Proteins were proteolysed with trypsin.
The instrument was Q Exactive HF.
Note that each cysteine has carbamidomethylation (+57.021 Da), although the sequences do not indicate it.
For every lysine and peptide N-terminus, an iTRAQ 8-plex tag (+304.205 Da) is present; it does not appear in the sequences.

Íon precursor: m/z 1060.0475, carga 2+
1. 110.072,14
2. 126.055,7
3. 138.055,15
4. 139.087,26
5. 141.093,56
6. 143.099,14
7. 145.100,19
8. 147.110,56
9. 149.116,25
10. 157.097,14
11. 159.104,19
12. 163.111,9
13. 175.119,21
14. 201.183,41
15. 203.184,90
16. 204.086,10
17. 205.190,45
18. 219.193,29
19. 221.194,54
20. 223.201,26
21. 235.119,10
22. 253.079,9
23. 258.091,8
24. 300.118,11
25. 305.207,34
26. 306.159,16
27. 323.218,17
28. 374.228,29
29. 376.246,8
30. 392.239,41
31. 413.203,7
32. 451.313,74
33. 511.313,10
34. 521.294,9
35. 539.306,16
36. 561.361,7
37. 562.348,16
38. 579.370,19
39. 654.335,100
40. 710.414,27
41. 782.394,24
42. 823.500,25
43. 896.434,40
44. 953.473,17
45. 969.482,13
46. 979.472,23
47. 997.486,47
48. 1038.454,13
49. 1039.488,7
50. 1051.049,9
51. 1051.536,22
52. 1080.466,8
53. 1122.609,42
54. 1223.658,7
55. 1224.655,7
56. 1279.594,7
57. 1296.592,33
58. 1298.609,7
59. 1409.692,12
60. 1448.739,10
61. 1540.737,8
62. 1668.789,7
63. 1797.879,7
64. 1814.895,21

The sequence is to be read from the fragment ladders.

With m/z 1060.0475 and charge 2+, the precursor has a neutral mass of 2118.080 Da.

y ladder, read from the C-terminal end, beginning with water plus a proton (19.018):
y1 451.313: +432.295 = K(+304.21)
y2 579.370: +128.057 = Q
y3 710.414: +131.044 = M
y4 823.500: +113.086 = L/I
y ion 1122.609: +299.109 = a stretch of undetermined residues
y ion 1223.658: +101.049 = T
Delta (MH+ - last y): 895.43 = a stretch of undetermined residues

b ladder (N-terminus first), start = proton (1.007):
b1 392.239: +391.232 = S with the terminal +304.21
b2 539.306: +147.067 = F
b3 654.335: +115.029 = D
b4 782.394: +128.059 = Q
b5 896.434: +114.040 = N
b6 997.486: +101.052 = T
b ion 1296.592: +299.106 = a stretch of undetermined residues
b ion 1409.692: +113.100 = L/I
b ion 1540.737: +131.045 = M
b ion 1668.789: +128.052 = Q
Going from the last b ion to the whole peptide (MH+ minus water): 432.29 = K(+304.21)

These steps get as far as SFDQNT[299.106 Da]LMQK, leaving the gaps open. L stands for leucine or isoleucine, which have the same mass.

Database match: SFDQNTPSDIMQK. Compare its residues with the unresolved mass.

- PSD: calculated 299.112, observed 299.106
The whole peptide comes to 2118.088 Da, against 2118.080 measured.

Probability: 0.99
Peak annotations:
ion	m/z
PSD internal	300.118
b1+	392.239
PSDI internal	413.203
y1+	451.313
a2+	511.313
b2-H2O+	521.294
b2+	539.306
y2-H2O+	561.361
y2-NH3+	562.348
y2+	579.370
b3+	654.335
y3+	710.414
b4+	782.394
y4+	823.500
b5+	896.434
b6-H2O+	979.472
b6+	997.486
prec-H2O++	1051.049
prec-NH3++	1051.536
y7+	1122.609
y8+	1223.658
y8+ M+1	1224.655
b9-NH3+	1279.594
b9+	1296.592
b10+	1409.692
y10-NH3+	1448.739
b11+	1540.737
b12+	1668.789